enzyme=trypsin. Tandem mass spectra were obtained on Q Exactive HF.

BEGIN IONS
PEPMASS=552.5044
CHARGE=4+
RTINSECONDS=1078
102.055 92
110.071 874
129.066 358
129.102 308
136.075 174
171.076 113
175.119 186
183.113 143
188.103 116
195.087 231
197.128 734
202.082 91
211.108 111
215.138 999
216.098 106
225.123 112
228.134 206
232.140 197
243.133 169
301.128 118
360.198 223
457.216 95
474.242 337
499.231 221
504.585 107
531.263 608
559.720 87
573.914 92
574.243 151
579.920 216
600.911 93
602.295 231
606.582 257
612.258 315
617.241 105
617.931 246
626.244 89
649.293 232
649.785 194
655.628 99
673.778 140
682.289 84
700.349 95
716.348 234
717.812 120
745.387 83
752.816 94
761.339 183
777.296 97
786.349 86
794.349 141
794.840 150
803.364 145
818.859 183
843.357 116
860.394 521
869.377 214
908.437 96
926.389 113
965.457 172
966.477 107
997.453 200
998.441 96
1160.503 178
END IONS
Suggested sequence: EILNTDSHHYHGSNAGNQGR
Certainty: 99%
PTMs: none
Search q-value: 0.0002
Neutral mass: 2205.988 Da
Ion assignments:
- 175.119: y1
- 232.140: y2
- 360.198: y3
- 474.242: y4
- 531.263: y5
- 602.295: y6
- 716.348: y7
- 803.364: y8
- 860.394: y9
- 997.453: y10
- 499.231: y10^2+
- 1160.503: y11
- 649.293: y12^2+
- 717.812: y13^2+
- 761.339: y14^2+
- 818.859: y15^2+
- 869.377: y16^2+
- 579.920: y16^3+
- 926.389: y17^2+
- 617.931: y17^3+
- 655.628: y18^3+
- 243.133: b2
- 457.216: y4-NH3
- 786.349: y8-NH3
- 843.357: y9-NH3
- 752.816: y14-NH3^2+
- 225.123: b2-H2O
- 794.349: b14-H2O^2+
- 794.840: b14-NH3^2+
- 102.055: a1
- 215.138: a2
- 129.066: AG internal
- 188.103: NT-CO internal
- 195.087: HG internal
- 202.082: SN internal
- 216.098: NT internal
- 228.134: LN internal
- 301.128: HY internal
- 110.071: immonium H
- 136.075: immonium Y